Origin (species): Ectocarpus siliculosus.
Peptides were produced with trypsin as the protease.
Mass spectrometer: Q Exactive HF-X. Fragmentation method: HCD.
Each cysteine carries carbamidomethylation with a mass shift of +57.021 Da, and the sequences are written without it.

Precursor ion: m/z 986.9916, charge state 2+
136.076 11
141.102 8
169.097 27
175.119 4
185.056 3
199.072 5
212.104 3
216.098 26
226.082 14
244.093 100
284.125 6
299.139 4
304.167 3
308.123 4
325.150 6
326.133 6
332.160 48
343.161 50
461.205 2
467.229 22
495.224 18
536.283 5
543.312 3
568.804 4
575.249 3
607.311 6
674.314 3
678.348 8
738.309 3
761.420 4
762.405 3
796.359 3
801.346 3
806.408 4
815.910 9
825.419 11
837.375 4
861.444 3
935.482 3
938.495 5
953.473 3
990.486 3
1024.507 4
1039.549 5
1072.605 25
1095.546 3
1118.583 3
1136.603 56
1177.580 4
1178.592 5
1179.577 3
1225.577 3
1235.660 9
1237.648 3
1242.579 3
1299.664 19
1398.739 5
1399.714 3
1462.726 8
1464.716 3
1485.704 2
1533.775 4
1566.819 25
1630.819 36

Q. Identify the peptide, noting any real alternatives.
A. NEVPAYYPTLFAAM[Oxidation]LEK 99%

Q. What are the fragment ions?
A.
- Y immonium, 136.076
- int. PA-CO, 141.102
- int. PA, 169.097
- a2+, 216.098
- b2-H2O+, 226.082
- b2+, 244.093
- b3-H2O+, 325.150
- b3-NH3+, 326.133
- int. PAY, 332.160
- b3+, 343.161
- int. AM[Oxidation]LE, 461.205
- int. PAYY, 495.224
- y5-CH4SO+, 543.312
- y10++, 568.804
- y5+, 607.311
- b6+, 674.314
- y6+, 678.348
- y7-CH4SO+, 761.420
- y14++, 815.910
- y7+, 825.419
- b7+, 837.375
- y8+, 938.495
- y9+, 1039.549
- y10-CH4SO+, 1072.605
- y10-H2O+, 1118.583
- y10+, 1136.603
- y11-CH4SO+, 1235.660
- y11+, 1299.664
- y12-CH4SO+, 1398.739
- y12+, 1462.726
- y13+, 1533.775
- y14-CH4SO+, 1566.819
- y14+, 1630.819

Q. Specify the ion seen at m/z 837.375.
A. m/z 837.375, ion b7+, the first 7 residues (NEVPAYY), charge 1+.